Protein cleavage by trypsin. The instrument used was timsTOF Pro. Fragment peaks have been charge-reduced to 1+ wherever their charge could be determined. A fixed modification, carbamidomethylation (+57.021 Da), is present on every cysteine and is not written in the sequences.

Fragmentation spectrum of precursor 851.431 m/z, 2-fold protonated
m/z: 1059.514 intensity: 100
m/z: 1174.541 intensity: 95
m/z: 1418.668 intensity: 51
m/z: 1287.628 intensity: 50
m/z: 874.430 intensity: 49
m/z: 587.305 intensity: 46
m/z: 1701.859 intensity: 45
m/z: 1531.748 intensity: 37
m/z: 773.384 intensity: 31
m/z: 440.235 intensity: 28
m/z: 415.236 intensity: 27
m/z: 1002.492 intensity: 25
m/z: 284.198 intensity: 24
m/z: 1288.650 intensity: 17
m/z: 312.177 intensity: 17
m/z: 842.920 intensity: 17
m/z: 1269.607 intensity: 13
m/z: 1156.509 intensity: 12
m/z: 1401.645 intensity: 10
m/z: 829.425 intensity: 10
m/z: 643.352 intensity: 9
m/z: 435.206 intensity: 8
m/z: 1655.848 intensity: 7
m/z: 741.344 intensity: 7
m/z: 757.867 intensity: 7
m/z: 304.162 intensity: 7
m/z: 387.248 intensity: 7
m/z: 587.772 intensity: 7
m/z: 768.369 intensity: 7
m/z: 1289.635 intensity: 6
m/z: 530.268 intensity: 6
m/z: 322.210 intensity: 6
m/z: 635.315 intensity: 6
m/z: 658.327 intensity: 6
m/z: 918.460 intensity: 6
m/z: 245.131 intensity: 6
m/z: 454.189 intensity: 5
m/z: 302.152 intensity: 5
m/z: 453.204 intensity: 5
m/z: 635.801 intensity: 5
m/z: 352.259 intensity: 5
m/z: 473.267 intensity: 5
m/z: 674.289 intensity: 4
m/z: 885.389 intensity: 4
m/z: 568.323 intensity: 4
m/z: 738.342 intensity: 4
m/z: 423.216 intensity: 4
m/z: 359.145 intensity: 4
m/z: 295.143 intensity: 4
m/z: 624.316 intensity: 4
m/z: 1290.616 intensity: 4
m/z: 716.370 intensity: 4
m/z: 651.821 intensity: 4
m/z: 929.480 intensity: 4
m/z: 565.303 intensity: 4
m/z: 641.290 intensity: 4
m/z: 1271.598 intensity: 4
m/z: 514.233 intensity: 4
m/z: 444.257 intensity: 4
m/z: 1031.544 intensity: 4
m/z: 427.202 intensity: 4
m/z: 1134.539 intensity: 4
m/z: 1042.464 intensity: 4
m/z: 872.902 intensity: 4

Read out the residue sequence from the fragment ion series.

The precursor, m/z 851.431 with charge state 2+, has neutral mass 1700.847 Da.

y series, read from the C-terminus, starting from water plus a proton (19.018):
y2 312.177: +293.159 = a gap (could be H + R, in either order)
y3 440.235: +128.058 = Q
y4 587.305: +147.070 = F
y5 773.384: +186.079 = W
y6 874.430: +101.046 = T
y7 1002.492: +128.062 = Q
y8 1059.514: +57.022 = G
y9 1174.541: +115.027 = D
y10 1287.628: +113.087 = L/I
y11 1418.668: +131.040 = M
y12 1531.748: +113.080 = L/I
Gap between the last y ion and the whole peptide (MH+): 170.11 = a gap (could be A + V, or G + L/I, in either order)

Take a proton (1.007) as the start and read the b series from the N-terminus:
b? 284.198: +283.191 = unidentified residues
b? 415.236: +131.038 = M
b? 643.352: +228.116 = a gap (could be D + L/I, or E + V, in either order)
b? 929.480: +286.128 = unidentified residues

The steps fix [170.11 Da]LMLDGQTWFQ[293.159 Da], where a mass stands for residues that they leave open. Any L could be I.

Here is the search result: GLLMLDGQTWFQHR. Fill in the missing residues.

Gap 170.11 -> GL (170.106)
Gap 293.159 -> HR (293.160)
Calculated mass 1700.846 Da; observed 1700.847 Da.

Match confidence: 99%
Peak identities: y8 at 1059.514, y9 at 1174.541, y11 at 1418.668, y10 at 1287.628, y6 at 874.430, y4 at 587.305, precursor at 1701.859, y12 at 1531.748, y5 at 773.384, y3 at 440.235, b4 at 415.236, y7 at 1002.492, b3 at 284.198, y2 at 312.177, precursor-NH3^2 at 842.920, y10-H2O at 1269.607, y11-NH3 at 1401.645, b6 at 643.352, int. TWF at 435.206, y12-NH3^2 at 757.867, y9^2 at 587.772, y8^2 at 530.268, y10-H2O^2 at 635.315, int. LM at 245.131, y10-NH3^2 at 635.801, y3-NH3 at 423.216, b9 at 929.480